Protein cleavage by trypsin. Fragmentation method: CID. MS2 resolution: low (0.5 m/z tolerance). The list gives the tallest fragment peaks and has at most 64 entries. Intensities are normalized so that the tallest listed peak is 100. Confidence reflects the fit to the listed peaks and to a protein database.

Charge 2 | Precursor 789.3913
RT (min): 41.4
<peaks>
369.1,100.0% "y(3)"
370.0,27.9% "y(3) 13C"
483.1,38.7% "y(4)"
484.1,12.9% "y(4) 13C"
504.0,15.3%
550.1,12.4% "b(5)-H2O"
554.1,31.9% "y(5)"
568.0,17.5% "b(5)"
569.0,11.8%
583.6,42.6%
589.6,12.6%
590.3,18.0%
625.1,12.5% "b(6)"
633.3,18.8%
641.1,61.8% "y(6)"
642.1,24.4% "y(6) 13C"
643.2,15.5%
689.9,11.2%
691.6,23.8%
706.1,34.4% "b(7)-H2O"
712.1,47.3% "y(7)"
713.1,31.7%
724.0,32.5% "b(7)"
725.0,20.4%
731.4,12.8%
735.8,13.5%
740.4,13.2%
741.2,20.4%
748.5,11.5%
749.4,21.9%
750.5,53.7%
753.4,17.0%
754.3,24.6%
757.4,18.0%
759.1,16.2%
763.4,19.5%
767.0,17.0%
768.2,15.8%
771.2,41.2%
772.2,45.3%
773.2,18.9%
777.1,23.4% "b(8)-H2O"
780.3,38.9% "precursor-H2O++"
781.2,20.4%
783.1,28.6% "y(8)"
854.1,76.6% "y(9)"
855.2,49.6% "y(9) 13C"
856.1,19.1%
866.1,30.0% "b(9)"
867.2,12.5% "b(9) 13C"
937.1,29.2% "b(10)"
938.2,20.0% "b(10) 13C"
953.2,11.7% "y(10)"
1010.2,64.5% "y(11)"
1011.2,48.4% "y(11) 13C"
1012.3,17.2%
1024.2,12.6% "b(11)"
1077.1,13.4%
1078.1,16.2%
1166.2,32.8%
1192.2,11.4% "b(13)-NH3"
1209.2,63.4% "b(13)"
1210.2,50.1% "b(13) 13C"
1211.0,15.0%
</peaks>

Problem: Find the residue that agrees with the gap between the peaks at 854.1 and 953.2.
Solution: With a residue mass of 99.1, valine (V) matches the gap of 99.1.

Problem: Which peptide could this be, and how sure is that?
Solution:
1. M[+15.9949]GSYLGVAAASANPPR 99%

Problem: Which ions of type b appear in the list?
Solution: b5, b6, b7, b9, b10, b11 and b13.